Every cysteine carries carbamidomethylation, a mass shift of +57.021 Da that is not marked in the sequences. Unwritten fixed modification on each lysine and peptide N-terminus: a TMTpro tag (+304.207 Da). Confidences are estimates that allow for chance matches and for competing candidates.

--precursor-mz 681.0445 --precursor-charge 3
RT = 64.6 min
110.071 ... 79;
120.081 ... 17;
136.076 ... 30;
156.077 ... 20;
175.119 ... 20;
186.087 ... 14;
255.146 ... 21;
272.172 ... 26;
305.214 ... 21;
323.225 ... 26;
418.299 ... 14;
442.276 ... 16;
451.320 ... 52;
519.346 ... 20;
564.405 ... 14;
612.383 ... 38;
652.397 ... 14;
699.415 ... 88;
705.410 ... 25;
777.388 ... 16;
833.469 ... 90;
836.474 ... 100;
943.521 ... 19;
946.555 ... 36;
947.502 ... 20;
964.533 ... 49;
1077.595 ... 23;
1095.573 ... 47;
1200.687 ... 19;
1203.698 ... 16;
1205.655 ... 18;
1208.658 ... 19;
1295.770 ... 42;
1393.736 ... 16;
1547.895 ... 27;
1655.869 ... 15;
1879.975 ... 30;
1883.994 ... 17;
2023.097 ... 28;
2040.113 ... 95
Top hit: TLEGQLMQHSGLGIPR
Confidence: 95%
Monoisotopic mass: 2040.1111 Da; Precursor mass error: +0.3 ppm; Matched intensity: 61%; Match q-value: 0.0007; Taxon: Rattus norvegicus; Observed mass: 2040.112 Da; Stretches of unproven order: T1-L2, G11-L12, G13-I14
Peak assignments:
mz,ion
175.119,y_1
272.172,y_2
442.276,y_4
612.383,y_6
699.415,y_7
836.474,y_8
964.533,y_9
1095.573,y_10
1208.658,y_11
1393.736,y_13
519.346,b_2
705.410,b_4
833.469,b_5
946.555,b_6
1077.595,b_7
1205.655,b_8
255.146,y_2-NH3
947.502,y_9-NH3
186.087,int(GQ)
110.071,immonium H
305.214,whole tag

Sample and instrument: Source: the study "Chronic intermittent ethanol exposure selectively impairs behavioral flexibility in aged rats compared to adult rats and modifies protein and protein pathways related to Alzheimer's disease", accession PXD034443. Species: Rattus norvegicus. The sample: material: hippocampus; time: aged (70 weeks old at start); tmt mix: ethanol gavage and water gavage rats; fraction: 17. Protein cleavage by trypsin. Mass spectrometer: Q Exactive HF.